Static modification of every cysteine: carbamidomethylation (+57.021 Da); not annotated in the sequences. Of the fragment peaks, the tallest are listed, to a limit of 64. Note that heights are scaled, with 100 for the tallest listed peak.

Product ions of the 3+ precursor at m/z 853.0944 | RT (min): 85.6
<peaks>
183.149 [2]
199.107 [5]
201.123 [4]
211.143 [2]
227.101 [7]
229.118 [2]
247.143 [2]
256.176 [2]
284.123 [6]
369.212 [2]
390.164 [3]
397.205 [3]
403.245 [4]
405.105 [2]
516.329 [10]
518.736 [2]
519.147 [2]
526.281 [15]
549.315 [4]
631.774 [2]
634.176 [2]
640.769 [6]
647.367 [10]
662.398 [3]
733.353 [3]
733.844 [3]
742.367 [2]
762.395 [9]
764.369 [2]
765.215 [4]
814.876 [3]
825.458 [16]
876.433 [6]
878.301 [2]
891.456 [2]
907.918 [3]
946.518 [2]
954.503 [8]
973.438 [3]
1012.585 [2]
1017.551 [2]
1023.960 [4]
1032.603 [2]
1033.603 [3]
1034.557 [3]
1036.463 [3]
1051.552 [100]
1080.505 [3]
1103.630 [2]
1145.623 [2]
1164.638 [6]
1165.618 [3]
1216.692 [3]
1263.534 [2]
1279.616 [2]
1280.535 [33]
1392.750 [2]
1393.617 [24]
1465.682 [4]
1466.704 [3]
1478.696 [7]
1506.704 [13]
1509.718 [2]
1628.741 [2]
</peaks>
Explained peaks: 549.315: y4, 662.398: y5, 825.458: y6, 954.503: y7, 1051.552: y8, 526.281: y8++, 1164.638: y9, 1392.750: y11, 256.176: b2, 403.245: b3, 516.329: b4, 647.367: b5, 762.395: b6, 876.433: b7, 1036.463: b8, 518.736: b8++, 1280.535: b10, 640.769: b10++, 1393.617: b11, 1506.704: b12, 631.774: b10-H2O++, 183.149: int. IP-CO, 199.107: int. PE-CO, 201.123: int. DL-CO, 211.143: int. IP, 227.101: int. PE, 229.118: int. DL, 247.143: int. VF, 390.164: int. PEY, 405.105: int. CED, 519.147: int. DNCE
Possible identities:
- RVFIMDNCEDLIPEYLNFIR [99%]
Mods: only the fixed ones; Formula: C115H177N29O33S2; Monoisotopic mass: 2556.2505 Da; Precursor mass error: +4.2 ppm; Protein match: Heat shock protein 83 (A0A7M7J988); Location: 357-376; Organism: Nasonia vitripennis; Residues the ladder does not order: R1-V2, N17-R20

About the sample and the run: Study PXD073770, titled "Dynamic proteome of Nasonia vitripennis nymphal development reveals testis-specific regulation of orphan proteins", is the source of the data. organism=Nasonia vitripennis. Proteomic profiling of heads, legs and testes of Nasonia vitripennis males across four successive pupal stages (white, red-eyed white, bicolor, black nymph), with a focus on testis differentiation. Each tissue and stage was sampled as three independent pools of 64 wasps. Proteins were proteolysed with trypsin. MS used: Q Exactive HF.